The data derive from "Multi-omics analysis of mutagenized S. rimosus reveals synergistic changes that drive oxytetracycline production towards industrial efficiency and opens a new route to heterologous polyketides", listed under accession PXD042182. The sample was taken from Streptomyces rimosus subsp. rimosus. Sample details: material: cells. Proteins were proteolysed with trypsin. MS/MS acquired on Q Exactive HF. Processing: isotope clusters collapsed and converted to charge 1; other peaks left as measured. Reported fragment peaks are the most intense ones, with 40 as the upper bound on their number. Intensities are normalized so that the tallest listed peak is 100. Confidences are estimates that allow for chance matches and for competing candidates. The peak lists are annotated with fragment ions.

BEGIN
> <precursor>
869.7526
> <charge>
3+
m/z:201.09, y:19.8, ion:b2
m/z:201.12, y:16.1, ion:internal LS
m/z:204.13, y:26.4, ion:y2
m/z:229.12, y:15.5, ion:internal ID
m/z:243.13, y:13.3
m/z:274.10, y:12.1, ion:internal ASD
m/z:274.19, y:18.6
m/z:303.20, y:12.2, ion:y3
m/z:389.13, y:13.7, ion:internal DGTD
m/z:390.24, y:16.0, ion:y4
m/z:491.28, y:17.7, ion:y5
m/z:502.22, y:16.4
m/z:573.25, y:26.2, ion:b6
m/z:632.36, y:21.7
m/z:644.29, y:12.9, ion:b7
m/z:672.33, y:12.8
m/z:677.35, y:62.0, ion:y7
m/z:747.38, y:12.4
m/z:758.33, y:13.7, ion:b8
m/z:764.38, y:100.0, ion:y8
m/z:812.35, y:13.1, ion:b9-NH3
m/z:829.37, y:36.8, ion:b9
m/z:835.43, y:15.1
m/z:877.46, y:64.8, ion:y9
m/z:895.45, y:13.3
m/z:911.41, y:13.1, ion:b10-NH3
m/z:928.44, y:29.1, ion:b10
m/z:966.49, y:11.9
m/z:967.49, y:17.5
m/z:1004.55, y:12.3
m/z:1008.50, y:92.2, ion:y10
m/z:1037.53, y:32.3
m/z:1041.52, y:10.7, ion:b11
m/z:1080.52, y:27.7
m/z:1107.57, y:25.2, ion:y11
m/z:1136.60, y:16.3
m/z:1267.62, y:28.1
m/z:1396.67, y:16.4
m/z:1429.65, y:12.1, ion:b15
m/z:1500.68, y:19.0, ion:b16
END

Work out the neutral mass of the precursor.
(m/z − 1.00728) × 3 = 2606.236 Da.

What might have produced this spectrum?
AEASDVANAVIDGTDAVMLSGETSVGK [0.99]

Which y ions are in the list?
y2, y3, y4, y5, y7, y8, y9, y10 and y11.

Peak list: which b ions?
b2, b6, b7, b8, b9, b10, b11, b15 and b16.

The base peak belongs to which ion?
The m/z 764.38 peak is y8, meaning the last 8 residues (SGETSVGK), charge 1+.